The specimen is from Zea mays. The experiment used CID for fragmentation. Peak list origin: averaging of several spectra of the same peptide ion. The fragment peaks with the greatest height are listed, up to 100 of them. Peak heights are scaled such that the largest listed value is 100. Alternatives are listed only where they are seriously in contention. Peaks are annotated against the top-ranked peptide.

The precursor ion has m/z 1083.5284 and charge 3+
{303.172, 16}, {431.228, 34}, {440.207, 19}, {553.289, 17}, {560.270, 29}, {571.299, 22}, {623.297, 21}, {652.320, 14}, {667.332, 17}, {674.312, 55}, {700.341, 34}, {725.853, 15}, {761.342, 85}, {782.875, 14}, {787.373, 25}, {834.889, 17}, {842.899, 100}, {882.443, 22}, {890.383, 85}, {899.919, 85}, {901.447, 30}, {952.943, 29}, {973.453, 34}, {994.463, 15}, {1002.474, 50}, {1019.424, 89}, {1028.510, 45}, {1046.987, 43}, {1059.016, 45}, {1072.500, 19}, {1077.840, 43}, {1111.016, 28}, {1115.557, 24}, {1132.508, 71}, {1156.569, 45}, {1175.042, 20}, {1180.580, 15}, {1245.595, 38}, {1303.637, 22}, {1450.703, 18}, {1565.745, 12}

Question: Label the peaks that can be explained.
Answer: 303.172 is y2, 431.228 is y3, 440.207 is internal PNEV, 553.289 is b5-H2O, 560.270 is y4, 571.299 is b5, 623.297 is y10++, 674.312 is y5, 700.341 is b6, 761.342 is y6, 787.373 is b7, 842.899 is y14++, 882.443 is b8-H2O, 890.383 is y7, 899.919 is y15++, 973.453 is y16++, 1019.424 is y8, 1028.510 is b9, 1046.987 is y17++, 1077.840 is parent-NH3+++, 1111.016 is y18++, 1132.508 is y9, 1156.569 is b10, 1175.042 is y19++, 1245.595 is y10, 1303.637 is b11, 1450.703 is b12

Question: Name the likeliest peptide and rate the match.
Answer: IESIQESLQQFFNPNEVILEESNEQQR 99%

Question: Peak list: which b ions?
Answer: b5, b6, b7, b9, b10, b11 and b12.

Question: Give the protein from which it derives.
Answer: ATP synthase protein MI25 (P09004), residues 65 to 91.